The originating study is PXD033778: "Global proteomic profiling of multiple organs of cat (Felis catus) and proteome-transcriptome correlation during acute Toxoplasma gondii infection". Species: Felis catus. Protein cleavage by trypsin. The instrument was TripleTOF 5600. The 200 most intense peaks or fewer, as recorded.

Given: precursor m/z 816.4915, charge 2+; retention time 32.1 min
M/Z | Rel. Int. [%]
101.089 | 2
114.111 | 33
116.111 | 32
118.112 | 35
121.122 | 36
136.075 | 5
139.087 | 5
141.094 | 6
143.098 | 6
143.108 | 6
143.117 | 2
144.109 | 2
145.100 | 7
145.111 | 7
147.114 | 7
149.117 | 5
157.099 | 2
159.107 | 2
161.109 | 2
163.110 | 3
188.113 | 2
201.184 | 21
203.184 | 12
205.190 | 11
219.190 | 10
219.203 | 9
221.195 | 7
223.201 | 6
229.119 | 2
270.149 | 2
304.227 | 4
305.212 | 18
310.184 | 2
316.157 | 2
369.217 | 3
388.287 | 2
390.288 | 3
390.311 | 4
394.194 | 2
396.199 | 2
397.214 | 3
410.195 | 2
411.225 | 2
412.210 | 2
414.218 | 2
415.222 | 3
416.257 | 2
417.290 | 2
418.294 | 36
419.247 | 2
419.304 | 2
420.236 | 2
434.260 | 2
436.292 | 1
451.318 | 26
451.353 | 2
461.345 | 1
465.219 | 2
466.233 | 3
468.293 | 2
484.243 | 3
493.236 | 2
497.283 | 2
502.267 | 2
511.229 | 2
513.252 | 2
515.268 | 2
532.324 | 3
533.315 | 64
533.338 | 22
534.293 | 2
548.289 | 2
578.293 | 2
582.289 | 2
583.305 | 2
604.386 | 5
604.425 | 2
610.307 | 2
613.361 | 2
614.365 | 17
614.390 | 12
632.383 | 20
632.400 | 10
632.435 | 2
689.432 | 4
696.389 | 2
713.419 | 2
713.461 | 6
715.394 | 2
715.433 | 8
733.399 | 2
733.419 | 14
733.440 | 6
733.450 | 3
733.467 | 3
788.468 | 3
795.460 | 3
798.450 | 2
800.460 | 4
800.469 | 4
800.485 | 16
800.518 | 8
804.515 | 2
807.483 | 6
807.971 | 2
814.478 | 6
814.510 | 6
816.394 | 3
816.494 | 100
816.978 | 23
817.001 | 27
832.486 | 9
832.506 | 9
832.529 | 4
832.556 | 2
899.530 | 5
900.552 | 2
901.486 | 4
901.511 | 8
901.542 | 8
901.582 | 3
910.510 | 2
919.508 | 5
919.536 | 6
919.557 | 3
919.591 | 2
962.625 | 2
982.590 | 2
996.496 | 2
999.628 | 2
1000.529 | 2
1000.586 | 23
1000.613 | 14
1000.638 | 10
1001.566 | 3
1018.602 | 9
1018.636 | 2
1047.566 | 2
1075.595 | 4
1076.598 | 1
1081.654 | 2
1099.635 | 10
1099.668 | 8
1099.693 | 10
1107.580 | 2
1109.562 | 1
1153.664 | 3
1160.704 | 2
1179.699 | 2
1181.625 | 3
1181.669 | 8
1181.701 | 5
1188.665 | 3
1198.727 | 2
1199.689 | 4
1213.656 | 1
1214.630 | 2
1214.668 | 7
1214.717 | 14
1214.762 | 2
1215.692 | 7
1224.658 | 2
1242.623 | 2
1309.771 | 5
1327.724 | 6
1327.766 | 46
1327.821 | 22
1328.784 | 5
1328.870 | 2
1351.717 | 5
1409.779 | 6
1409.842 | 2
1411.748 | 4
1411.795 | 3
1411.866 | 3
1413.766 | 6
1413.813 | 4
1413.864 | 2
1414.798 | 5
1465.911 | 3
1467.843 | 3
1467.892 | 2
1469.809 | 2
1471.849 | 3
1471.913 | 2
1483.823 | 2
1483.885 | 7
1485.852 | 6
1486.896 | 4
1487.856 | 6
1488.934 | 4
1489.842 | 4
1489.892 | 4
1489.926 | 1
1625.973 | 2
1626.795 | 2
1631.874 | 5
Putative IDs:
  [+304.2054]-IDVTVSVYK[+304.2054] [99%]
Elemental formula: C61[13C]14H126N16[15N]2O21; Calculated monoisotopic mass: 1630.9755 Da; Precursor mass error: -4.3 ppm; Explained intensity: 44%; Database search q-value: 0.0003; Source protein: Myomesin 2 (MYOM2, A0ABI7VVK2); Organism: Felis catus; Neutral mass: 1630.968 Da; Residues whose order the peaks leave open: none
Fragment matches: 114.111 [reporter], 116.111 [reporter], 118.112 [reporter], 121.122 [reporter], 136.075 [imm(Y)], 305.212 [whole tag], 418.294 [b1], 451.318 [y1], 533.315 [b2], 604.386 [a3], 614.390 [y2], 632.400 [b3], 713.461 [y3], 715.433 [b4-H2O], 733.440 [b4], 800.485 [y4], 804.515 [a5], 807.483 [p-H2O++], 807.971 [p-NH3++], 814.510 [b5-H2O], 816.494 [p++], 817.001 [p++ M+1], 832.506 [b5], 901.542 [b6-H2O], 919.536 [b6], 982.590 [y6-H2O], 1000.586 [y6], 1018.602 [b7], 1081.654 [y7-H2O], 1099.668 [y7], 1181.669 [b8], 1214.717 [y8]